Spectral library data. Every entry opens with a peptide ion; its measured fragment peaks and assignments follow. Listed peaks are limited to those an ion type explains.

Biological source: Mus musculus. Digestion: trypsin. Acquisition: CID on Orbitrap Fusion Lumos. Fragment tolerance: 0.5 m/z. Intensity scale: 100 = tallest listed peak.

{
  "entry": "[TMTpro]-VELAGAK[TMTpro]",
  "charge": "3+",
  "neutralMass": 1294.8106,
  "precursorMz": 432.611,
  "mz": [774.5, 647.4, 646.4, 534.5, 533.4, 523.5, 522.4, 452.3, 451.3, 423.4, 405.5, 404.4, 388.0, 382.5, 378.8, 325.9, 323.9, 261.7],
  "i": [6, 5, 21, 5, 43, 10, 91, 10, 72, 85, 3, 10, 100, 5, 4, 21, 59, 10],
  "ann": ["b5+", "b3+ 13C", "b3+", "b2+ 13C", "b2+", "y2+ 13C", "y2+", "y1+ 13C", "y1+", "b6++", "b1+ 13C", "b1+", "b5++", "y5++", "b5-H2O++", "y4++", "b3++", "y2++"]
}
Match confidence: 0.95